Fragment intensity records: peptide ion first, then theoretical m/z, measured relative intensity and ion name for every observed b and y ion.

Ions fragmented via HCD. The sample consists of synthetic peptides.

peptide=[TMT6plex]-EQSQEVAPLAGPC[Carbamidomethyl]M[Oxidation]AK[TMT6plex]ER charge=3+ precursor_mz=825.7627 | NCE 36
175.12 [20](y1) 304.16 [2](y2) 331.21 [10](y3 2+) 359.21 [21](b1) 366.73 [5](y4 2+) 487.27 [20](b2)
568.79 [5](y7 2+) 574.30 [16](b3) 597.30 [10](y8 2+) 632.82 [6](y9 2+) 661.42 [3](y3) 702.36 [28](b4)
732.46 [5](y4) 737.89 [15](y11 2+) 773.41 [7](y12 2+) 822.94 [3](y13 2+) 831.40 [100](b5) 887.46 [2](y14 2+)
930.47 [63](b6) 995.01 [3](y16 2+) 1001.51 [97](b7) 1039.52 [2](y6) 1059.04 [3](y17 2+) 1086.56 [2](b16 2+)
1136.58 [4](y7) 1151.08 [2](b17 2+) 1193.60 [11](y8) 1211.65 [9](b9) 1264.63 [7](y9) 1282.68 [11](b10)
1339.71 [6](b11) 1377.72 [2](y10) 1474.77 [9](y11) 1545.81 [3](y12)

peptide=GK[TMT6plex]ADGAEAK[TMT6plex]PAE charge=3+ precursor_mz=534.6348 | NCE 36
148.06 [4](y1) 219.10 [12](y2) 301.18 [2](b4 2+) 316.15 [55](y3) 329.69 [1](b5 2+) 365.21 [1](b6 2+)
415.29 [16](b2) 429.73 [1](b7 2+) 486.32 [11](b3) 601.35 [19](b4) 643.88 [100](b9 2+) 658.37 [6](b5)
673.41 [14](y4) 729.41 [6](b6) 744.45 [11](y5) 858.45 [3](b7) 873.49 [6](y6) 929.49 [3](b8)

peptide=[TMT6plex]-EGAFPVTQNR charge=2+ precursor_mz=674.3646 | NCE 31
175.12 [34](y1) 289.16 [4](y2) 359.21 [45](b1) 416.23 [14](b2) 487.27 [42](b3) 518.27 [8](y4)
634.34 [100](b4) 714.39 [70](y6) 731.39 [4](b5) 830.46 [50](b6) 861.46 [31](y7) 931.51 [21](b7)
932.49 [12](y8) 989.52 [67](y9) 1059.57 [17](b8) 1173.61 [25](b9)

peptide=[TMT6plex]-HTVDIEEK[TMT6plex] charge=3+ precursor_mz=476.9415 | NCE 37
184.12 [5](b1 2+) 234.64 [18](b2 2+) 284.18 [5](b3 2+) 341.69 [89](b4 2+) 367.23 [37](b1) 376.28 [58](y1)
398.23 [2](b5 2+) 462.75 [1](b6 2+) 468.28 [38](b2) 505.32 [72](y2) 567.35 [13](b3) 634.36 [67](y3)
682.37 [100](b4) 747.45 [11](y4) 795.46 [7](b5) 862.47 [18](y5) 924.50 [2](b6)

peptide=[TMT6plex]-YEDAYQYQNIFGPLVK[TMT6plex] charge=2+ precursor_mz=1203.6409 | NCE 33
376.28 [97](y1) 393.23 [21](b1) 475.34 [42](y2) 522.28 [24](b2) 637.30 [100](b3) 685.48 [53](y4)
708.34 [47](b4) 742.50 [89](y5) 871.40 [53](b5) 889.57 [60](y6) 999.46 [74](b6) 1002.65 [14](y7)
1116.70 [18](y8) 1162.53 [27](b7) 1244.76 [5](y9) 1290.58 [24](b8) 1404.63 [23](b9) 1407.82 [13](y10)
1517.71 [17](b10) 1535.88 [4](y11) 1721.80 [3](b12)

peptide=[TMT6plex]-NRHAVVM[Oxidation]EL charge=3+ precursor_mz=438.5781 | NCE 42
132.10 [27](y1) 250.66 [7](b2 2+) 319.19 [23](b3 2+) 344.21 [4](b1) 354.71 [78](b4 2+) 404.24 [100](b5 2+)
453.78 [50](b6 2+) 500.31 [10](b2) 637.37 [2](b3) 708.41 [7](b4) 807.48 [7](b5)

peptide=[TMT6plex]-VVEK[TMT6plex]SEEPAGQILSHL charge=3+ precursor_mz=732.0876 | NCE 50
269.16 [76](y2) 329.24 [92](b1) 356.19 [17](y3) 428.31 [48](b2) 457.81 [26](b4 2+) 469.28 [3](y4)
501.32 [24](b5 2+) 557.35 [44](b3) 565.84 [84](b6 2+) 630.37 [100](b7 2+) 678.89 [27](b8 2+) 714.41 [16](b9 2+)
742.92 [16](b10 2+) 806.95 [8](b11 2+) 914.61 [6](b4) 1001.64 [4](b5) 1130.68 [7](b6) 1259.72 [7](b7)

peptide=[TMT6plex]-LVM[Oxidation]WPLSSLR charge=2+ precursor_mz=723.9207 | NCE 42
175.12 [67](y1) 288.20 [11](y2) 343.25 [100](b1) 375.24 [10](y3) 442.32 [53](b2) 462.27 [7](y4)
575.35 [3](y5) 589.36 [16](b3) 672.40 [27](y6) 775.44 [9](b4) 858.48 [13](y7)

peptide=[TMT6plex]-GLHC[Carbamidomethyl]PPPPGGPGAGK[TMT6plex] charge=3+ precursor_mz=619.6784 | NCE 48
269.17 [30](b3 2+) 287.19 [38](b1) 329.71 [8](y5 2+) 349.19 [41](b4 2+) 358.22 [2](y6 2+) 376.28 [12](y1)
397.71 [5](b5 2+) 400.28 [100](b2) 433.30 [34](y2) 435.26 [9](y8 2+) 446.24 [1](b6 2+) 483.78 [17](y9 2+)
504.33 [13](y3) 532.31 [2](y10 2+) 537.33 [74](b3) 561.36 [18](y4) 658.41 [21](y5) 697.37 [14](b4)
715.43 [12](y6) 772.45 [18](y7) 869.50 [23](y8) 966.56 [8](y9)

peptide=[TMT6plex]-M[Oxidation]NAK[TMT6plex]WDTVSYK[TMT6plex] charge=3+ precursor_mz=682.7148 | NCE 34
376.28 [33](y1) 539.34 [17](y2) 610.83 [100](b6 2+) 626.37 [67](y3) 725.44 [17](y4) 826.49 [100](y5)
835.47 [33](y10 2+)